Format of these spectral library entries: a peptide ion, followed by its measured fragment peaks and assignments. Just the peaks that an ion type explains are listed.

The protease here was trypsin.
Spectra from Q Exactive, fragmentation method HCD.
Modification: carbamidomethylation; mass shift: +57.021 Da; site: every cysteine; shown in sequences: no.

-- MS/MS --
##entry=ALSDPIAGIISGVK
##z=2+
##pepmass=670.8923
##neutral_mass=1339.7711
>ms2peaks
  129.102,126 <y(1)-H2O>
  130.086,64 <y(1)-NH3>
  147.112,121 <y(1)>
  157.133,1000 <a(2)>
  173.128,38 <internal-LS-CO>
  183.148,335 <internal-PI-CO>
  185.128,705 <b(2)>
  201.123,37 <internal-LS>
  211.143,135 <internal-PI>
  242.149,35 <internal-IAG>
  244.165,48 <a(3)>
  254.149,39 <b(3)-H2O>
  272.157,69 <b(3)>
  282.179,68 <internal-PIA>
  300.118,51 <internal-SDP>
  303.202,52 <y(3)>
  339.201,51 <internal-PIAG>
  369.176,73 <b(4)-H2O>
  387.185,47 <b(4)>
  390.233,134 <y(4)>
  452.285,72 <internal-PIAGI>
  477.801,193 <y(10)(2+)>
  484.238,36 <b(5)>
  503.317,120 <y(5)>
  673.422,224 <y(7)>
  744.458,390 <y(8)>
  857.546,77 <y(9)>
  954.593,345 <y(10)>
  1156.656,109 <y(12)>
Match probability: 99%

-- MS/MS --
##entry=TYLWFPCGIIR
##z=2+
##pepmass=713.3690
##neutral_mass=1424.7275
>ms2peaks
  120.080,504 <immonium F>
  136.075,573 <immonium Y>
  159.091,291 <immonium W>
  175.118,213 <y(1)>
  237.122,1000 <a(2)>
  265.117,653 <b(2)>
  272.174,66 <internal-LW-CO>
  300.170,133 <internal-LW>
  358.197,64 <y(6)(2+)>
  378.202,129 <b(3)>
  428.194,57 <internal-PCGI>
  715.388,580 <y(6)>
  862.456,299 <y(7)>
  1048.537,188 <y(8)>
  1049.533,196 <y(8) isotope>
Match probability: 99%

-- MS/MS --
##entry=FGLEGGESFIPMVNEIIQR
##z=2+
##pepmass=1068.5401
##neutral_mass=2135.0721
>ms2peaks
  120.081,143 <immonium F>
  143.118,49 <internal-GL-CO>
  171.113,50 <internal-GL>
  175.119,92 <y(1)>
  187.071,100 <internal-EG>
  205.097,125 <b(2)>
  229.101,39 <internal-PM>
  243.133,65 <internal-LE>
  244.092,60 <internal-NE>
  300.155,63 <internal-GLE>
  303.177,86 <y(2)>
  318.181,103 <b(3)>
  357.177,45 <internal-NEI>
  416.262,95 <y(3)>
  447.225,58 <b(4)>
  529.343,68 <y(4)>
  543.248,36 <b(6)-H2O>
  658.383,38 <y(5)>
  672.292,36 <b(7)-H2O>
  690.306,34 <b(7)>
  759.329,43 <b(8)-H2O>
  772.430,125 <y(6)>
  777.345,52 <b(8)>
  871.492,41 <y(7)>
  924.401,39 <b(9)>
  1002.532,36 <y(8)>
  1099.592,1000 <y(9)>
  1212.673,106 <y(10)>
  1359.742,62 <y(11)>
  1446.776,65 <y(12)>
Match probability: 99%

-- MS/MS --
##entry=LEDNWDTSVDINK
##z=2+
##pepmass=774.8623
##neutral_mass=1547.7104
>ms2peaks
  102.055,72 <immonium E>
  129.102,449 <y(1)-H2O>
  130.086,187 <y(1)-NH3>
  147.112,311 <y(1)>
  159.091,454 <immonium W>
  187.107,96 <internal-SV>
  201.123,133 <internal-DI-CO>
  202.082,98 <internal-DN-CO>
  215.139,1000 <a(2)>
  229.117,74 <internal-DI>
  230.077,136 <internal-DN>
  243.133,425 <b(2)>
  244.129,233 <y(2)-NH3>
  261.155,653 <y(2)>
  302.133,129 <internal-SVD>
  358.160,152 <b(3)>
  374.240,237 <y(3)>
  403.179,78 <internal-DTSV>
  416.154,73 <internal-DNW>
  489.268,310 <y(4)>
  588.333,121 <y(5)>
  675.362,163 <y(6)>
  891.440,429 <y(8)>
  1077.510,84 <y(9)>
  1191.555,70 <y(10)>
Match probability: 99%